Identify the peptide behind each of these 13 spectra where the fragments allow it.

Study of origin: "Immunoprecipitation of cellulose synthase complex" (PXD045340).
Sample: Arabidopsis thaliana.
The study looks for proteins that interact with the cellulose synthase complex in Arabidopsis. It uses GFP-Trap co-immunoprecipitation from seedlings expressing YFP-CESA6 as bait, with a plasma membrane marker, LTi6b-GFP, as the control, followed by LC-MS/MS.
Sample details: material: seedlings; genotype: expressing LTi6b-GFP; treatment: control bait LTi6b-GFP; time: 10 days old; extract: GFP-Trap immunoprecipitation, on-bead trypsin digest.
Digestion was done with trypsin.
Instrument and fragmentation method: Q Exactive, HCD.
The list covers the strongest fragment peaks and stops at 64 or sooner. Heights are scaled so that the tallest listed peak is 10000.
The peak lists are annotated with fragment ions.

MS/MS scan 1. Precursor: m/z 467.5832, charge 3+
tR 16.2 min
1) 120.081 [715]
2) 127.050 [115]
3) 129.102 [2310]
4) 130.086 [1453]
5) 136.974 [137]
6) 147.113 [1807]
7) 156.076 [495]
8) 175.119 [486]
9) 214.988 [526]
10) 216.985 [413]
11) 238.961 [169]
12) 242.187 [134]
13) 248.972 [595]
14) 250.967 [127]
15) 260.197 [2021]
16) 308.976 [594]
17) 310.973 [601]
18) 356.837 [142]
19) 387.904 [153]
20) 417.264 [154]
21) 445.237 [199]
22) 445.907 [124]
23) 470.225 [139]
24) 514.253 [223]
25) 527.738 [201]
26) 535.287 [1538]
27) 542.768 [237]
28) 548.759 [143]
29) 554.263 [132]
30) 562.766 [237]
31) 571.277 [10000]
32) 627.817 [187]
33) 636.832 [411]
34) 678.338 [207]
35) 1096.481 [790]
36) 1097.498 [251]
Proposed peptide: no reliable match

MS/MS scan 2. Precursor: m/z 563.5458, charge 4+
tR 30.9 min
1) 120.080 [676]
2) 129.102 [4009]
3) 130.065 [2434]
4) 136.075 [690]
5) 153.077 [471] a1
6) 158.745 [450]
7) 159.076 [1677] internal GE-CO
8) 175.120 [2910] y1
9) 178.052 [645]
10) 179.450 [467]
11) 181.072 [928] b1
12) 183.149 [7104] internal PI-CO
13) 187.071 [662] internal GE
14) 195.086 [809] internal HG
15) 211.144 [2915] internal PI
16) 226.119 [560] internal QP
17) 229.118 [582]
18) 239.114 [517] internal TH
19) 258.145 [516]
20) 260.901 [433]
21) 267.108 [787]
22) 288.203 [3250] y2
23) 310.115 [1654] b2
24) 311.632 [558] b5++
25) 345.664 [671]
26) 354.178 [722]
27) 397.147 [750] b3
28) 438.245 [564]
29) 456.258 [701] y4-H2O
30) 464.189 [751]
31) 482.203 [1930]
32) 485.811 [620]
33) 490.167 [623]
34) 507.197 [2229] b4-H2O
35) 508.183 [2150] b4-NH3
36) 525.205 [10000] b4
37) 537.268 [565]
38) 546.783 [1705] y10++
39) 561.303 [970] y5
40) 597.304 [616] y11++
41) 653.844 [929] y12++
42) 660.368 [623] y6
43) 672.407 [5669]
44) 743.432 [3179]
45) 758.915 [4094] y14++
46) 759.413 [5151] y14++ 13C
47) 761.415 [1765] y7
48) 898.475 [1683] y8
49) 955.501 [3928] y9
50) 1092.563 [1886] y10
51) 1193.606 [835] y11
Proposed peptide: [Carbamyl]-HESQPIPLLTHGHTVSGEIR, high, 90%

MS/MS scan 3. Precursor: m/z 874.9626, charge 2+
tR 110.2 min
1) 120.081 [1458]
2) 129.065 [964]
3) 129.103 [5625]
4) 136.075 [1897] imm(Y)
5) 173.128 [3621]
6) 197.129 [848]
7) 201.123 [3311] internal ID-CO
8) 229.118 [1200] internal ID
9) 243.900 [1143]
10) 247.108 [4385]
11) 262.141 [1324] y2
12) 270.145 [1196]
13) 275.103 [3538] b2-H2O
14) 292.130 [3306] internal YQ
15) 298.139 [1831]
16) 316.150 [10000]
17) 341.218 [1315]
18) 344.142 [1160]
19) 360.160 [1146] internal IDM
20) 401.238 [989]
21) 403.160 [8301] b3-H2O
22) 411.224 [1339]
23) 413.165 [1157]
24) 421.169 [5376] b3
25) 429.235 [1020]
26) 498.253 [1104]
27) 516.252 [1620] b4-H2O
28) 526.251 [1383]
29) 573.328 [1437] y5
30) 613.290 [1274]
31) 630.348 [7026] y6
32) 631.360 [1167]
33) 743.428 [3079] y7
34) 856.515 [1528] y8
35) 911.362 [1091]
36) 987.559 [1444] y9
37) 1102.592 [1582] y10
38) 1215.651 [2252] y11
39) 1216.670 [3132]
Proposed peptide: EYQIIDMLIGPTLKD, very high, 99%

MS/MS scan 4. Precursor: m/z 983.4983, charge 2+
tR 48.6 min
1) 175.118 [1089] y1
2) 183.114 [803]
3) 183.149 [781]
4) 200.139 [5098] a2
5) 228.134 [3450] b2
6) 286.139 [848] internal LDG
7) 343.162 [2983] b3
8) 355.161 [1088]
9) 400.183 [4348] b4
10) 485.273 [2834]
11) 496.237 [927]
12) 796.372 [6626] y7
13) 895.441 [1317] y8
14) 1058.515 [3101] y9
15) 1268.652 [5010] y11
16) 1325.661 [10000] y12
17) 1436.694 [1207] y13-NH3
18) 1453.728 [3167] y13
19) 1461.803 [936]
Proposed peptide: [Carbamidomethyl]-GLDGLQGPIYVGTGC[Carbamidomethyl]VFR, very low, 35% or [Carbamidomethyl]-GLDGIQGPIYVGTGC[Carbamidomethyl]VFR, very low, 35%

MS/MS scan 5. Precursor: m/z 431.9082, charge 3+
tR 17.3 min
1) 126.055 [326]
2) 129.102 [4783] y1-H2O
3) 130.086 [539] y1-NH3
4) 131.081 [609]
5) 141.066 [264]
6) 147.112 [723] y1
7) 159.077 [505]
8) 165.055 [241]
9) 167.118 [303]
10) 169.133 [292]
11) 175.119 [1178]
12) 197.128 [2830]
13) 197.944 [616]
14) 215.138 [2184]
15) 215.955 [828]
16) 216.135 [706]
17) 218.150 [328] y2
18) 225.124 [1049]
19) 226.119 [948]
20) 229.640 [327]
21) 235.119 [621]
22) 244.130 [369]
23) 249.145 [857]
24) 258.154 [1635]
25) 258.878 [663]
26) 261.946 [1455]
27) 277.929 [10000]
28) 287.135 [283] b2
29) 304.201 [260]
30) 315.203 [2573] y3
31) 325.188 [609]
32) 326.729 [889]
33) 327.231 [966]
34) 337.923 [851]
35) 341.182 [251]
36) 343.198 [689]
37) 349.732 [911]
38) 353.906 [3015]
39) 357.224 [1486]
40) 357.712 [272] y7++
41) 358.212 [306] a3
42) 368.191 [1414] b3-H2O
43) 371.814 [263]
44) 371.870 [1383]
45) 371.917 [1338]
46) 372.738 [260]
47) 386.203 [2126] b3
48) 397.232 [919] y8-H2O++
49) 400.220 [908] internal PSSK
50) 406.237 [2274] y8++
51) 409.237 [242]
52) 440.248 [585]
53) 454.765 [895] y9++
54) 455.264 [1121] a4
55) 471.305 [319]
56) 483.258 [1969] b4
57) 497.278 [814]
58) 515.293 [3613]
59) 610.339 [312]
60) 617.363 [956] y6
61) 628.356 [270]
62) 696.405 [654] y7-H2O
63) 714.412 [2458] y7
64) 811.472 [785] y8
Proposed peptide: [Carbamyl]-DKVPPPSSKPAK, very low, 35%

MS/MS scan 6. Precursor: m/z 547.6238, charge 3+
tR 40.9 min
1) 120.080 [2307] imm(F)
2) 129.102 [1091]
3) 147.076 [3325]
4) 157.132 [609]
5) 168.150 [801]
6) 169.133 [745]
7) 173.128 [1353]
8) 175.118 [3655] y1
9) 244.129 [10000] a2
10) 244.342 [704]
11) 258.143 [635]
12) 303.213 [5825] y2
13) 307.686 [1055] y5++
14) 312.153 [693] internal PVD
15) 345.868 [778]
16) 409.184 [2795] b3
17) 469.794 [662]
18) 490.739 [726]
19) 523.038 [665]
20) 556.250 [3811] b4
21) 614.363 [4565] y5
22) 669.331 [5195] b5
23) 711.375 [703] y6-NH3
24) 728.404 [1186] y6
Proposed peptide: [Carbamyl]-EVHFLPFNPVDKR, high, 85%

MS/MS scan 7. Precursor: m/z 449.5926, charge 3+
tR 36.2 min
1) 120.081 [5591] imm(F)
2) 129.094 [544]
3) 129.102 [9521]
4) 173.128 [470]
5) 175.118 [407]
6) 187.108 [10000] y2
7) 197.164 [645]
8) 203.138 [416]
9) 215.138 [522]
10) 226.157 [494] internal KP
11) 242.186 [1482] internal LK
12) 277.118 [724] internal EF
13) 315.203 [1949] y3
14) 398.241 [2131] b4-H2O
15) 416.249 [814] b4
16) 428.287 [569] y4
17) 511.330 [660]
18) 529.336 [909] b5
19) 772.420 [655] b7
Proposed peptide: KSLSINEFLKPA, very high, 99%

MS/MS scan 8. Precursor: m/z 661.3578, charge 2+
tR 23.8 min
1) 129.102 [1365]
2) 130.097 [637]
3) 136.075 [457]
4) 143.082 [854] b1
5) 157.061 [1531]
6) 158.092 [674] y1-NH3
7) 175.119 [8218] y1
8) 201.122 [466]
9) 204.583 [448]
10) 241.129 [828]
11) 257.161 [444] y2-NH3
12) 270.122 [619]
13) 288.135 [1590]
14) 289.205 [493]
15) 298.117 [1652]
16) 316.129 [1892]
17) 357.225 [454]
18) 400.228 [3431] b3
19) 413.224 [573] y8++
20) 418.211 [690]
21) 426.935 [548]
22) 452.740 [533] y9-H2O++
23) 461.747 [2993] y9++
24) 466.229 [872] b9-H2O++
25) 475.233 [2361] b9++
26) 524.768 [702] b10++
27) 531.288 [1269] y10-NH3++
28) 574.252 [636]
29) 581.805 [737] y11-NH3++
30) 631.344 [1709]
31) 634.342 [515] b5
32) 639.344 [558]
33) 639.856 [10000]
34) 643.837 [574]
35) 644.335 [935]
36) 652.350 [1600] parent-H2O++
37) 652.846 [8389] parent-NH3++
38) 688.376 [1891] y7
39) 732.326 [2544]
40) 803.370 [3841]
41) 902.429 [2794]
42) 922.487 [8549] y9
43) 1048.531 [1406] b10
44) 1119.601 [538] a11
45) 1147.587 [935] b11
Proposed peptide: [Carbamyl]-VTRPHGNSGVVR, moderate, 75%

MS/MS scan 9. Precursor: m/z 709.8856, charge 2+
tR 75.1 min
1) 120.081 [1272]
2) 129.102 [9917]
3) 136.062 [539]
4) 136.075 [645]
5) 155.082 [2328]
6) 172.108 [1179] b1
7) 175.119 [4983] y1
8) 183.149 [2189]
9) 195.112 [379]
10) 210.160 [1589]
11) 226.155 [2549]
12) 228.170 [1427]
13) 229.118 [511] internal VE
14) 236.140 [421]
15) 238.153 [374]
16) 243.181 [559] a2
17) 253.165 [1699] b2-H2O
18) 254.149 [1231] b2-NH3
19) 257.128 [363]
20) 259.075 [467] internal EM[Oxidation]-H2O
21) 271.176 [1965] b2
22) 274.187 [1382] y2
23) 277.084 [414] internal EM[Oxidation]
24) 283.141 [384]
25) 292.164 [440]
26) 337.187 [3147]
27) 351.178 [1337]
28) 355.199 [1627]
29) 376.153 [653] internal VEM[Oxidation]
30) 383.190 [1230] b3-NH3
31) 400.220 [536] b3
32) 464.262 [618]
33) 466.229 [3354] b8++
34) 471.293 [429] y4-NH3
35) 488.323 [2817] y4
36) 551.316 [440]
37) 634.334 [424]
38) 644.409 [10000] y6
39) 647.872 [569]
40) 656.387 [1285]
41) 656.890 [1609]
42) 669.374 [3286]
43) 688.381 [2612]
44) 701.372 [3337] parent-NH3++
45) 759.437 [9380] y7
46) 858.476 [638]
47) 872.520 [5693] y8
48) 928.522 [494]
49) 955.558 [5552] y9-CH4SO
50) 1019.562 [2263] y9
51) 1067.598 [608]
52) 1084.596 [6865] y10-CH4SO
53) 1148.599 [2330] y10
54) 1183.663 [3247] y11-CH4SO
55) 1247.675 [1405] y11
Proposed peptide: [Carbamyl]-KVEM[Oxidation]LDGVTIVR, high, 90%

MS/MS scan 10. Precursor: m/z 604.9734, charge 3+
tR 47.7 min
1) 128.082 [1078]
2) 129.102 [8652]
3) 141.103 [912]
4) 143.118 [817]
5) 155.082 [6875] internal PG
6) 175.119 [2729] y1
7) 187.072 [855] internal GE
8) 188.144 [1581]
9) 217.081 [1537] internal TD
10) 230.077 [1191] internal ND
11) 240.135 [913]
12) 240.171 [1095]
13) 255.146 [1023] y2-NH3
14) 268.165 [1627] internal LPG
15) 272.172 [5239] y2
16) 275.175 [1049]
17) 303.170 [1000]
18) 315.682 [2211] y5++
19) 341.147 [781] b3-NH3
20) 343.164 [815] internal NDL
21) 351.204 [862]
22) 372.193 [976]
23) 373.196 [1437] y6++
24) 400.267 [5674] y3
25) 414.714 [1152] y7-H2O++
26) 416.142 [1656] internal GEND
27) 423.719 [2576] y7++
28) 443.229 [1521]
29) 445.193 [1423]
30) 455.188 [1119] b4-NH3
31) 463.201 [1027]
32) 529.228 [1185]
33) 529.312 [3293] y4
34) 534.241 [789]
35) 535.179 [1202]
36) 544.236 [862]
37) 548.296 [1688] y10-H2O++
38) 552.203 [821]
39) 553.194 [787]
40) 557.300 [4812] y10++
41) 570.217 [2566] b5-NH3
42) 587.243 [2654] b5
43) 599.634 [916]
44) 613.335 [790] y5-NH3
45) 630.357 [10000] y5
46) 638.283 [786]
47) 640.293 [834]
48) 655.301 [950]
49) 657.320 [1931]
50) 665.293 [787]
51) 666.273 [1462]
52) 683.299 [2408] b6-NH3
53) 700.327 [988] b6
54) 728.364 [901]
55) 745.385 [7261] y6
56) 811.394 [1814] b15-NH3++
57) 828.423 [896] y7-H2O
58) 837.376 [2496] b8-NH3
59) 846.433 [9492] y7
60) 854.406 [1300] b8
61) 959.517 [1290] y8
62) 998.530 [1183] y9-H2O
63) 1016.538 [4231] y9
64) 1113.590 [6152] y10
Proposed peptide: [Carbamyl]-KGENDLPGLTDTEKPR, high, 85%

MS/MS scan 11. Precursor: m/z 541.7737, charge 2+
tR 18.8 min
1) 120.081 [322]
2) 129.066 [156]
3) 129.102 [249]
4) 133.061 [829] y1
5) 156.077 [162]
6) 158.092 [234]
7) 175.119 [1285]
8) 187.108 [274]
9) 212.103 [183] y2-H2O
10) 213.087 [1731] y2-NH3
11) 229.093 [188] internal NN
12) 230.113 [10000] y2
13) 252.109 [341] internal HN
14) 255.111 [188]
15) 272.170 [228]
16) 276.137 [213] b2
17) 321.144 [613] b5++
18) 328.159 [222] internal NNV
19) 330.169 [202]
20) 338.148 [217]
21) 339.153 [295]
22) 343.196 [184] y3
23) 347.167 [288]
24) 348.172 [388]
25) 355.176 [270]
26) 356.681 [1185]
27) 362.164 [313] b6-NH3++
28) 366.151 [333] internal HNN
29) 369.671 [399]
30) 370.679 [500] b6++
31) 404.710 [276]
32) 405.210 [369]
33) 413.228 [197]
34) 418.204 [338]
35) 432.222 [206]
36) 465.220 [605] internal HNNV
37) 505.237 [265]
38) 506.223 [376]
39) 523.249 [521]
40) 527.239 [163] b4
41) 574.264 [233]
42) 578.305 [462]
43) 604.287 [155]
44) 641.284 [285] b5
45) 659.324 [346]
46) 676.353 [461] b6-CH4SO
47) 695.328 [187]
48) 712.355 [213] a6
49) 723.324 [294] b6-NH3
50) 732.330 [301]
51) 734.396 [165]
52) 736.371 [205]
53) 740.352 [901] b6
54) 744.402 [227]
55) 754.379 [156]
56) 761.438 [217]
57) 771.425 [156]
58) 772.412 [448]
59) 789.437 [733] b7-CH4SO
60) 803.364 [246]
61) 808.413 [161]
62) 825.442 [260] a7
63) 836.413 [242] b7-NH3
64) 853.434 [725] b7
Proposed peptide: M[Oxidation]KHNNVIPN, very high, 99%

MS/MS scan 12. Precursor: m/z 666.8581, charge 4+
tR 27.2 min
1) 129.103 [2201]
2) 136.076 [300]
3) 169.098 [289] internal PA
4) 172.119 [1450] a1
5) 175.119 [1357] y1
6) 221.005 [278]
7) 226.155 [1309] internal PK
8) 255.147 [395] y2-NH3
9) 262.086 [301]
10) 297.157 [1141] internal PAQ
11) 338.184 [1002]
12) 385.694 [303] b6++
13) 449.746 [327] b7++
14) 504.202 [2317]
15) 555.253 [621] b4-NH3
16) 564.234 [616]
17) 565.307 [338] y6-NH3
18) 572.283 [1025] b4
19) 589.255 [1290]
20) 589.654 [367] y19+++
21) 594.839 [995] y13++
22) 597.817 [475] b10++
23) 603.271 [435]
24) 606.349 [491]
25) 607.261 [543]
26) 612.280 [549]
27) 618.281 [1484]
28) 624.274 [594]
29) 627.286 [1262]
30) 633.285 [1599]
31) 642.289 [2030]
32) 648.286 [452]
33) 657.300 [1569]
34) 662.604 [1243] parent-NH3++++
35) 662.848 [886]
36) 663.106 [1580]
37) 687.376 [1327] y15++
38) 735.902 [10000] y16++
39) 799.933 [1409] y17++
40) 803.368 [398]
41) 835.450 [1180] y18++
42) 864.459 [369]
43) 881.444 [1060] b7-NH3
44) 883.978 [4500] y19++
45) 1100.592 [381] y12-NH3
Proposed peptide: [Carbamyl]-RKEDTPKPAQPGQAPRPAGGAPAAPR, very low, 35%

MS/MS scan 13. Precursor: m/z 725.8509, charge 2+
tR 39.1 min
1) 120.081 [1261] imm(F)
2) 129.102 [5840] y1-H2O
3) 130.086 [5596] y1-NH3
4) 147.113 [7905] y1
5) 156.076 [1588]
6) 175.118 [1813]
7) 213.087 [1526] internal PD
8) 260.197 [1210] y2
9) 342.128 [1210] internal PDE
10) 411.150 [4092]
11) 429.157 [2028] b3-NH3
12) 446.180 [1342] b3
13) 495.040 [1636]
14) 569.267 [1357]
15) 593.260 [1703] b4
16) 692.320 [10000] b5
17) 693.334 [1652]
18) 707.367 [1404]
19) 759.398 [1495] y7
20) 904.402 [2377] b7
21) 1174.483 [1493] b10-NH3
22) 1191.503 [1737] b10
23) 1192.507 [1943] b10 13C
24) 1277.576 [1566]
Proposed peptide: [Carbamyl]-RMDFVPDESAIK, high, 85%